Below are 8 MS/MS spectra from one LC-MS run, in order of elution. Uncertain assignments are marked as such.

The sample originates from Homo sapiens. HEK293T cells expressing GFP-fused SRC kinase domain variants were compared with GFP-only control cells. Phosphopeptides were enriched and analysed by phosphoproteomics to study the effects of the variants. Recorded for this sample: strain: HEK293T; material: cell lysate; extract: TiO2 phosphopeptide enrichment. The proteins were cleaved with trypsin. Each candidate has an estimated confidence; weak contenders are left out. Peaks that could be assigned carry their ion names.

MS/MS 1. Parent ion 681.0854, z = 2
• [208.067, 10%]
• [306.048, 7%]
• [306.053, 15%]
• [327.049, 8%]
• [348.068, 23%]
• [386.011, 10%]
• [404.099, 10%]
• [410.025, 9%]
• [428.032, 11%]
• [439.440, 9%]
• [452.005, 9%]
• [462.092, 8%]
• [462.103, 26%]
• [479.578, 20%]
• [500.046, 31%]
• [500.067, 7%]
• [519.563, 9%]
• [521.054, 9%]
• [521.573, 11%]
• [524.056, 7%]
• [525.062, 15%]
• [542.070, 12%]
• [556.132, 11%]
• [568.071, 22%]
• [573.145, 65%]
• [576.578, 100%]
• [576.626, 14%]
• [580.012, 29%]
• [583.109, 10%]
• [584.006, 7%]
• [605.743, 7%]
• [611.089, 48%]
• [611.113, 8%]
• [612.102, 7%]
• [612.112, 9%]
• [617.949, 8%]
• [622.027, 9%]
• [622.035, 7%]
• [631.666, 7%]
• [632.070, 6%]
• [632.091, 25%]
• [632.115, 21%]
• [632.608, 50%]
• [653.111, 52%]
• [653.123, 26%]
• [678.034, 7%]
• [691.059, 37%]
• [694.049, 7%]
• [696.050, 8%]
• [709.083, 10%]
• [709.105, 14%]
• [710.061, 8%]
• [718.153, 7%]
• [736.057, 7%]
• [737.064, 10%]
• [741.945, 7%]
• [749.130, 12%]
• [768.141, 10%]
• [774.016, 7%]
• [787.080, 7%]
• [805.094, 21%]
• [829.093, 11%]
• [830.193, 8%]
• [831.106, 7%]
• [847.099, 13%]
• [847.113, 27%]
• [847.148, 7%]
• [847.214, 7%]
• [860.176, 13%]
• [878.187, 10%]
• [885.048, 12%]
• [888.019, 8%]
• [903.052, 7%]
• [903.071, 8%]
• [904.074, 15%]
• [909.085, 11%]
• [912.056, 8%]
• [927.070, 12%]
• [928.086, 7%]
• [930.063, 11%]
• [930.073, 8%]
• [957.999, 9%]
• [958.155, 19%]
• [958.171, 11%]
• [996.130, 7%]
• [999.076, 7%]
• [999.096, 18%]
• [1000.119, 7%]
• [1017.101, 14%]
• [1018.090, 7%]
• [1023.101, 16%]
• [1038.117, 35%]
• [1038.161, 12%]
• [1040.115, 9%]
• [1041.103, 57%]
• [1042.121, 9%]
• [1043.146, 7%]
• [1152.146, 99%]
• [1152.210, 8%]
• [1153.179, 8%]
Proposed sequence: unknown

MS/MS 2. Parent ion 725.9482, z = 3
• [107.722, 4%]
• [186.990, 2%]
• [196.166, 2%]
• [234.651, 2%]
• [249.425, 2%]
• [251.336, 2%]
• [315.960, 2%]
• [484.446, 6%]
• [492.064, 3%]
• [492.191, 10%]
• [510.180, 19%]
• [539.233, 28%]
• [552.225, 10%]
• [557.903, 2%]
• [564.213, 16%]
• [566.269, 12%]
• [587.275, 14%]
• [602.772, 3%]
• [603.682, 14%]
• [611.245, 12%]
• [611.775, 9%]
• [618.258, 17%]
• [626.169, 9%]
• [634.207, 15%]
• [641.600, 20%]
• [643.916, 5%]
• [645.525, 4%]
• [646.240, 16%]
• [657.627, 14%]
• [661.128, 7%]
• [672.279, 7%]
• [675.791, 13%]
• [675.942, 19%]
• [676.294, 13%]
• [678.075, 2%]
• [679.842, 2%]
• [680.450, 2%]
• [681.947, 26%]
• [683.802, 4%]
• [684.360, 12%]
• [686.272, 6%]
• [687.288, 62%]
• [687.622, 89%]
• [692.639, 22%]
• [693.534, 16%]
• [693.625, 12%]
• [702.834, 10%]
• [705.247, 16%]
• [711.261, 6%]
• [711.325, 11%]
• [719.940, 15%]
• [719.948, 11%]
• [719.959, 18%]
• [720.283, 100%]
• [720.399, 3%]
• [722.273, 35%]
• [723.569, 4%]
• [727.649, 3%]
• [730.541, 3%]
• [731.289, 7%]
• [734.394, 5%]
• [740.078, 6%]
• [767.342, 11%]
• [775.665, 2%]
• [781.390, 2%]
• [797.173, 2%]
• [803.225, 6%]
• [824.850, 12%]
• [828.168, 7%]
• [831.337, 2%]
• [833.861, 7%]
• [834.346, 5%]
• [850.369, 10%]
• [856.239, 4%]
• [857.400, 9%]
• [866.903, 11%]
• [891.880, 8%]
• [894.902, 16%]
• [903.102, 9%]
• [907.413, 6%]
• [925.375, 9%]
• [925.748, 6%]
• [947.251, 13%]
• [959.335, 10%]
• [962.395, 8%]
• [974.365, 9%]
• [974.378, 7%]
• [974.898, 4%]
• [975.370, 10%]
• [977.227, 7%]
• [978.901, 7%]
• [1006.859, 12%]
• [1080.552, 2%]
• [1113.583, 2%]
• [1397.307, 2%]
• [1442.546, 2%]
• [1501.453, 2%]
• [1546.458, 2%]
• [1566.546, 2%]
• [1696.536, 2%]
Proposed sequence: not identified

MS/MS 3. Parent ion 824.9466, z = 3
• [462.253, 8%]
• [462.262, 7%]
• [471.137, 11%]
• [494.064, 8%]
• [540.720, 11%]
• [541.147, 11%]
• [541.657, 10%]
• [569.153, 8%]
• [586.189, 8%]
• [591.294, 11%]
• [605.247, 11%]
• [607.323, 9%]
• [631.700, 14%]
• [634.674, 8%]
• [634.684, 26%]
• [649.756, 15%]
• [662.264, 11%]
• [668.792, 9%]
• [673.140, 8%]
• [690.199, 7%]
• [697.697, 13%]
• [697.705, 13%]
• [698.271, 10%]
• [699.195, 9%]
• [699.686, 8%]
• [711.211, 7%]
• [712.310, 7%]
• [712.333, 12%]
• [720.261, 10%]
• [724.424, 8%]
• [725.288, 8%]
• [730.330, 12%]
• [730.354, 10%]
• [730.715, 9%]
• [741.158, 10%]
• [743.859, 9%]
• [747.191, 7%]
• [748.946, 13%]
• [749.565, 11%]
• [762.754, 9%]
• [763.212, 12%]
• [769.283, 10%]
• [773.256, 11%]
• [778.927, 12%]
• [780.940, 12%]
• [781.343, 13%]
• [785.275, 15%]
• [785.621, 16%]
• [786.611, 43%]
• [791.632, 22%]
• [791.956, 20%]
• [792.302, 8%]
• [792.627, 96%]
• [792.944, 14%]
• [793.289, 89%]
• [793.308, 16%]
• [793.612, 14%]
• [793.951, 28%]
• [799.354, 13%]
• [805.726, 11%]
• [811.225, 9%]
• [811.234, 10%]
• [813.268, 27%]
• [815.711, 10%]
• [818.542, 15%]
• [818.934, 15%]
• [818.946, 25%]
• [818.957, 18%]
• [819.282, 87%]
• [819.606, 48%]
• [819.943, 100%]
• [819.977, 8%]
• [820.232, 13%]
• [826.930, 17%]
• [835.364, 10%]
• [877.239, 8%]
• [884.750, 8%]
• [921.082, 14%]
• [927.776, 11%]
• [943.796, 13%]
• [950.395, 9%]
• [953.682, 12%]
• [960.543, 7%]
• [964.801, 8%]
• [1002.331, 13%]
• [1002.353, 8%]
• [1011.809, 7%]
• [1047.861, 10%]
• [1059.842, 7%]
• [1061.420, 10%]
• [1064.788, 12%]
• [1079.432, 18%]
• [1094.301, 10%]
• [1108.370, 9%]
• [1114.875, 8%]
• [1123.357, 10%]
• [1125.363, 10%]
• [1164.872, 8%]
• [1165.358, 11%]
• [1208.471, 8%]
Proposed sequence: no reliable match

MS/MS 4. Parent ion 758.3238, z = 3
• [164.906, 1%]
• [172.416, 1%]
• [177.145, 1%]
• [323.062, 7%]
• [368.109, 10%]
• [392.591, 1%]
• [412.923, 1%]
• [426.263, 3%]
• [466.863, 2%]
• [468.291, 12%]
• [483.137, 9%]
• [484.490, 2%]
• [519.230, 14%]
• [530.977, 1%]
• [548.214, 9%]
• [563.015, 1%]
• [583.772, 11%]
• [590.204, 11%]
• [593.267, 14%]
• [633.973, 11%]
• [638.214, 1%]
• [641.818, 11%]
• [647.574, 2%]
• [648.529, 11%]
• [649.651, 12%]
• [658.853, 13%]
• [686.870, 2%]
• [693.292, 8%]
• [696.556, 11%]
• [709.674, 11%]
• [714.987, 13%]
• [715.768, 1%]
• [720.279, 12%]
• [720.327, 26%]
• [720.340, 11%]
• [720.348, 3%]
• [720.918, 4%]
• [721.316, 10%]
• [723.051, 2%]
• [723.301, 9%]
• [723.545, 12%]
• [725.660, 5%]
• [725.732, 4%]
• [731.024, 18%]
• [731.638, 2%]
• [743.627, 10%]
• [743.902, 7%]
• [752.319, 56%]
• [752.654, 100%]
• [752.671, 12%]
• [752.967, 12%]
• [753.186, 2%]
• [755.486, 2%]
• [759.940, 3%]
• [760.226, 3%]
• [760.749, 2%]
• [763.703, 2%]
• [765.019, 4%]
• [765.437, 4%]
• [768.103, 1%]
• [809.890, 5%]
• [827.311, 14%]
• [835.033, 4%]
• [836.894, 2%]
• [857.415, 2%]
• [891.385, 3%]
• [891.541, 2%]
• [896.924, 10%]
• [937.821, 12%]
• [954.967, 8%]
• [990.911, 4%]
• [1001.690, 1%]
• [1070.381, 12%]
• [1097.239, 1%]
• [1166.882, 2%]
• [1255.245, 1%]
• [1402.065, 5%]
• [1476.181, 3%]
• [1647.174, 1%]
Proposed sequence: no confident match

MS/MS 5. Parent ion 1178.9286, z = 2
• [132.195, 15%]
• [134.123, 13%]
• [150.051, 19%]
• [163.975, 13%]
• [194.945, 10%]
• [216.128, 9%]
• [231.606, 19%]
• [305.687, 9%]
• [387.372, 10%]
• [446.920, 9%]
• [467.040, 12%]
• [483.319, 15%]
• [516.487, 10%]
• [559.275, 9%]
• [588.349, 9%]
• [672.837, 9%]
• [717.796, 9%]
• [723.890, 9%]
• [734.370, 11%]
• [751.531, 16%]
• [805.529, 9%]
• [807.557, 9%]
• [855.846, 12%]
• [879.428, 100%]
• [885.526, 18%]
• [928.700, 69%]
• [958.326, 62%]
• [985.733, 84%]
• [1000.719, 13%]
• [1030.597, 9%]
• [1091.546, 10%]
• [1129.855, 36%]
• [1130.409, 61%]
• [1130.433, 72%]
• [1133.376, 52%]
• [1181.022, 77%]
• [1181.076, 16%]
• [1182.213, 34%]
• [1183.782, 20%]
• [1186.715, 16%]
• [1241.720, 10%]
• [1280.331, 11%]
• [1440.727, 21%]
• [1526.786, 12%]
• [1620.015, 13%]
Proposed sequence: none found

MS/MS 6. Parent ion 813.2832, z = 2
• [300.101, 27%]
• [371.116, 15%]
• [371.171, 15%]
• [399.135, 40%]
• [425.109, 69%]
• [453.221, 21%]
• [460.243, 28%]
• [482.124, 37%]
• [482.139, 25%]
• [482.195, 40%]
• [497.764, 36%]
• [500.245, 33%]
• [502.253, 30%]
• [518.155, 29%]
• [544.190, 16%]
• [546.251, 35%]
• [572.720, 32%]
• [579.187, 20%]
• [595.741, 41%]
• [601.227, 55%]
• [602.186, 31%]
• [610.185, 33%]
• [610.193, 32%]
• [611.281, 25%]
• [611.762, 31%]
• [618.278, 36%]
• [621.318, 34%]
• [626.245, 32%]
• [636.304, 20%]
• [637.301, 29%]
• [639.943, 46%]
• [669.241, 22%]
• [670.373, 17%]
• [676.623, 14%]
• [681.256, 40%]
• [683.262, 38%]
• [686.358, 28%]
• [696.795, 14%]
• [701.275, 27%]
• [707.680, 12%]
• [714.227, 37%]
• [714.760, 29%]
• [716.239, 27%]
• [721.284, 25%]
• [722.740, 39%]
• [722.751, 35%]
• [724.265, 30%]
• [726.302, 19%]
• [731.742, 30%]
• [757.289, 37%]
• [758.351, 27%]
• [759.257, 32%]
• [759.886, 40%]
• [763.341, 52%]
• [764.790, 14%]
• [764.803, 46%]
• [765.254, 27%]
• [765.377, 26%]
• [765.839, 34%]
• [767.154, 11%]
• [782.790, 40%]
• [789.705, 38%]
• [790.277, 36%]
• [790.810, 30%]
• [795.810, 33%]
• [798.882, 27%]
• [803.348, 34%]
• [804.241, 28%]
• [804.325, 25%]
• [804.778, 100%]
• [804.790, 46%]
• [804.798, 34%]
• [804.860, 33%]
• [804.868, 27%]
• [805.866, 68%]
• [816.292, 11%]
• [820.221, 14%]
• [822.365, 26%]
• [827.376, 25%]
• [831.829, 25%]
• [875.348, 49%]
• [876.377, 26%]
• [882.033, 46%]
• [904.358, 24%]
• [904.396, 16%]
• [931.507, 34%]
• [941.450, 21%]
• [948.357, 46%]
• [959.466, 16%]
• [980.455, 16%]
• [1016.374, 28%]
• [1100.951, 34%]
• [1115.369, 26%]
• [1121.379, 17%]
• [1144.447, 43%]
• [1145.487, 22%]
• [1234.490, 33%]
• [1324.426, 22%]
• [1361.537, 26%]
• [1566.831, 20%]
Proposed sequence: no confident match

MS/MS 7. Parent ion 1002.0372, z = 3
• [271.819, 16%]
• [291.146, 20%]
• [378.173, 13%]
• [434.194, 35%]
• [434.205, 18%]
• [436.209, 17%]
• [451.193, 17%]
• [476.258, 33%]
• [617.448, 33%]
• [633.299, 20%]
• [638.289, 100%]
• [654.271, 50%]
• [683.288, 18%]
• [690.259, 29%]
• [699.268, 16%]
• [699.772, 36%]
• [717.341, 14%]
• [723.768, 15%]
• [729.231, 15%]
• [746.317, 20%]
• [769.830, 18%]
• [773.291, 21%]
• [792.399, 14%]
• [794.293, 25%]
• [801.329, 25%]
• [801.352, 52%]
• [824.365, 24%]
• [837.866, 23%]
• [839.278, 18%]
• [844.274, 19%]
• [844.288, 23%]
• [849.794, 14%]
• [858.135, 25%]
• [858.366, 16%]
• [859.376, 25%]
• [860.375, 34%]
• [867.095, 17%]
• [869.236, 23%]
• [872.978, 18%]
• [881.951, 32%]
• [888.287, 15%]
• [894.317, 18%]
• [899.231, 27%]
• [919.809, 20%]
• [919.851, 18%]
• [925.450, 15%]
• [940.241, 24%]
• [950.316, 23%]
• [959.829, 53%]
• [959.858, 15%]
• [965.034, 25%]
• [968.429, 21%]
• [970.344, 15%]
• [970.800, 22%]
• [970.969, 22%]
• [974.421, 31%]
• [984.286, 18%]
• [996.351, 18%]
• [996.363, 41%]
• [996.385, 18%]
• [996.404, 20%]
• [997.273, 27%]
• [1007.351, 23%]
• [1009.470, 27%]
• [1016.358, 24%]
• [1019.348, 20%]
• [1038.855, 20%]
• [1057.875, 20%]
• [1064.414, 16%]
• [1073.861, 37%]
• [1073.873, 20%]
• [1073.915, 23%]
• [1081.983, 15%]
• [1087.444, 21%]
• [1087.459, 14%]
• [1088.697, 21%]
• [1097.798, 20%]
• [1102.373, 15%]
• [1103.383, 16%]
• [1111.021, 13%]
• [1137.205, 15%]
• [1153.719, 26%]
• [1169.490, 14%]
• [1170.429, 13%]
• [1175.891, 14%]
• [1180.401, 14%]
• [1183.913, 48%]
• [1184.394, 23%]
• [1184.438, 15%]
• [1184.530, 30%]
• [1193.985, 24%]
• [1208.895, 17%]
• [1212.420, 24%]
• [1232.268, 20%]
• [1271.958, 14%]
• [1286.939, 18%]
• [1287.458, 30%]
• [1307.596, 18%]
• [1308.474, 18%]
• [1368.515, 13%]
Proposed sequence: no reliable match

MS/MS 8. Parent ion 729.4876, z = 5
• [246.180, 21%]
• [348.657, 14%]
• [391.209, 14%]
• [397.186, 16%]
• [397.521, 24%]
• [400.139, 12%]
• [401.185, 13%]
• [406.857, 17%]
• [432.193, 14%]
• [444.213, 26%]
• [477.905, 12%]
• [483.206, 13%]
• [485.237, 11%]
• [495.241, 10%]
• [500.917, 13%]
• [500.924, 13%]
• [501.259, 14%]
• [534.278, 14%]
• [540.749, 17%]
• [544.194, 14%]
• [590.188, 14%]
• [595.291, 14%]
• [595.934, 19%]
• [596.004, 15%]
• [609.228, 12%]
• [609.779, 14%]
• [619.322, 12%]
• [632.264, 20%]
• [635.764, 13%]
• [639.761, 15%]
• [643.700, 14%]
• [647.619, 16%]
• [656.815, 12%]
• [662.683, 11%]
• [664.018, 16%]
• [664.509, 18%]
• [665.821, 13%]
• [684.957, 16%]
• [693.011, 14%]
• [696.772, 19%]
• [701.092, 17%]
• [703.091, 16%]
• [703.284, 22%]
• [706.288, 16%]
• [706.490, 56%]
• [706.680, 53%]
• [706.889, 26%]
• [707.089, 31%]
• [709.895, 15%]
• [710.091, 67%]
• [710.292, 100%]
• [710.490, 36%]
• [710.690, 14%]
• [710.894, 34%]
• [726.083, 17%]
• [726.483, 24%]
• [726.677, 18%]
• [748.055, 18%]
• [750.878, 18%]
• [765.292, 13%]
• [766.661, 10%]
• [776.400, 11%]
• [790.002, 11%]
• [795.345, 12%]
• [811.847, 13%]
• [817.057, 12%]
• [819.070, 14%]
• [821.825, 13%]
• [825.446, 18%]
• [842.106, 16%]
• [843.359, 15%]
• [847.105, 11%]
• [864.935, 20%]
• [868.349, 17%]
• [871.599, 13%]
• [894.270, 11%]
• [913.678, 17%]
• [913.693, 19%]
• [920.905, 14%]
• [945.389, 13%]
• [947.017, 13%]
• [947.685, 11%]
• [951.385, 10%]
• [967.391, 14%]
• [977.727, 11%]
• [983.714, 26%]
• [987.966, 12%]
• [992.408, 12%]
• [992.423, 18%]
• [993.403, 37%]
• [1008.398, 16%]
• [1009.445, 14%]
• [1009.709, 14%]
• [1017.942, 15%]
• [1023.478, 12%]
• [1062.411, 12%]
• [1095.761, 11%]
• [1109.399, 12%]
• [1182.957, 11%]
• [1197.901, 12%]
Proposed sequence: not identified